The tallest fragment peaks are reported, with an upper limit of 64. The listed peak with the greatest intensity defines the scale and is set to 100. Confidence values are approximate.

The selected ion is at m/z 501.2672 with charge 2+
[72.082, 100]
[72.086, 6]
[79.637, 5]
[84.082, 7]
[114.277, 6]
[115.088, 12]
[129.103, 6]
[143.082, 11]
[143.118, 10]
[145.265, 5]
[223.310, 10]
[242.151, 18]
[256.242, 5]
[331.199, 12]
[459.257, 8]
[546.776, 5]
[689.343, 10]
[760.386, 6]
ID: AAVATEGAPSK 0.99
Elemental formula: C42H72N12O16; Precursor mass error: +0.9 ppm; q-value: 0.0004; Protein's organism: Sordaria macrospora; Order taken from the database: T5-E6, G7-A8, P9-K11
Labelled peaks: 331.199 y3, 459.257 y5, 689.343 y7, 760.386 y8, 143.082 b2, 242.151 b3, 129.103 y1-H2O, 115.088 a2, 72.082 V immonium, 84.082 K-NH3 immonium

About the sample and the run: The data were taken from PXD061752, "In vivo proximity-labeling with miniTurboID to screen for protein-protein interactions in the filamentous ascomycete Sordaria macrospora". Species of origin: Sordaria macrospora. Experimental condition: material: mycelium, biotin affinity-enriched proteins; medium: Biomalt maize medium. Protein cleavage by trypsin. MS instrument: Q Exactive HF. Charge deconvolution was applied to those fragments whose charge was readable.